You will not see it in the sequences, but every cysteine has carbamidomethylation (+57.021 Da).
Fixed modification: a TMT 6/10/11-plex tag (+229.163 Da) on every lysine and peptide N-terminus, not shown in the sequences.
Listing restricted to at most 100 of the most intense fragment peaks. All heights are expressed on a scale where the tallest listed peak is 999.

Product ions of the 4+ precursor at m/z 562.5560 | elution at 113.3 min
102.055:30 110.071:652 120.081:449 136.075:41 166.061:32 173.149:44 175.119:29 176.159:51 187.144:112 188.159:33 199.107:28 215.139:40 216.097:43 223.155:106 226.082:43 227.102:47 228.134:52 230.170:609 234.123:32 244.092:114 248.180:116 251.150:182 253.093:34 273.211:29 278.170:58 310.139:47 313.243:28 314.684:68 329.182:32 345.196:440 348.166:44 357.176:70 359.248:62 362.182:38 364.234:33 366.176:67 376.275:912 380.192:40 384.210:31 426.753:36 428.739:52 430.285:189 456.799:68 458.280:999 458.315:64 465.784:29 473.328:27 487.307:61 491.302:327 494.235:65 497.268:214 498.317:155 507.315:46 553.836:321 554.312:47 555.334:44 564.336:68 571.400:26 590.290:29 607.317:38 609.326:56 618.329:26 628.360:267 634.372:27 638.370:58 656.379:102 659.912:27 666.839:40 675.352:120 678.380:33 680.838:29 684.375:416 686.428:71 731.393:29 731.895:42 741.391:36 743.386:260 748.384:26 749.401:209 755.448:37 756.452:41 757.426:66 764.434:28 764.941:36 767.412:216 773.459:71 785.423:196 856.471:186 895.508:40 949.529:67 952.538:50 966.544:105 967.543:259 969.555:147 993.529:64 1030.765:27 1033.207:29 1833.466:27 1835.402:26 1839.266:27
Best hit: DLPETLDELHLDHNK
Confidence: firm
Not ruled out: none
Mods: only the fixed ones
Molecular formula: C93[13C]8H161N23[15N]2O32
Cleavages seen: 7 of 14
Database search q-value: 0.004
Protein: Biglycan (Bgn, Q3TAF9)
Location: 227-241
Species: Mus musculus
Residues the ladder does not order: D7-N14
Matched peaks:
| m/z | ion |
|---|---|
| 102.06 | E immonium |
| 110.07 | H immonium |
| 230.17 | cleaved tag |
| 345.20 | b1 |
| 359.25 | y1-NH3 |
| 362.18 | int(ELH-H2O) |
| 364.23 | int(LHL) |
| 366.18 | int(HLD) |
| 376.28 | y1 |
| 380.19 | int(ELH) |
| 430.29 | a2 |
| 458.28 | b2 |
| 555.33 | b3 |
| 609.33 | y8-NH3(2+) |
| 656.38 | a4 |
| 666.84 | y9-NH3(2+) |
| 675.35 | y9(2+) |
| 684.38 | b4 |
| 731.90 | y10(2+) |
| 757.43 | a5 |
| 767.41 | b5-H2O |
| 785.42 | b5 |

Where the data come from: Species of origin: Mus musculus. Conditions of this sample: material: primary lung fibroblasts; tmt channels: control, hypoosmotic, hyperosmotic, low temperature, high temperature (duplicates) mixed in one run. Digested with trypsin. Which instrument and fragmentation? Q Exactive and HCD.